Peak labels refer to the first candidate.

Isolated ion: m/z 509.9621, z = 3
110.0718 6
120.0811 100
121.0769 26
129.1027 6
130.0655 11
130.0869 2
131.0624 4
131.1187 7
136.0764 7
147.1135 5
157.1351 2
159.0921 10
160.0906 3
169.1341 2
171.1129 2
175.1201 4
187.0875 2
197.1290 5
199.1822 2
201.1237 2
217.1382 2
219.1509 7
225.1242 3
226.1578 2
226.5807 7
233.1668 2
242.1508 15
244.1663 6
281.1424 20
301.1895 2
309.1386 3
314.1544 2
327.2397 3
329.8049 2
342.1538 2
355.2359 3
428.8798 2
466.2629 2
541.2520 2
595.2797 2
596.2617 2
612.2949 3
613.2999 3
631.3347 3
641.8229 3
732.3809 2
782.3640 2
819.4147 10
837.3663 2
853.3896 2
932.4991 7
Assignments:
175.1201	y1 +R
631.3347	y5
732.3809	y6 +T
819.4147	y7 +S
932.4991	y8 +I
242.1508	b2 +LQ
355.2359	b3 +L
225.1242	b2-17
327.2397	a3
171.1129	internal LG
201.1237	internal IS
110.0718	imm. H
120.0811	imm. F
Best hit: LQLGAIISTFTHAR
Match probability: 99%
Formula: C69H114N20O19; Matched intensity: 48%; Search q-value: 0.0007; Order taken from the database: L1-Q2, G4-I6, F10-A13

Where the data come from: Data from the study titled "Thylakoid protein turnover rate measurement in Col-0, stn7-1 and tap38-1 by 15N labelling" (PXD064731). The sample derives from Arabidopsis thaliana. Sample details: strain: Col-0; genotype: wild type; treatment: 15N metabolic labelling. The proteins had been digested by trypsin. Data were collected with HCD fragmentation on Orbitrap Exploris 240.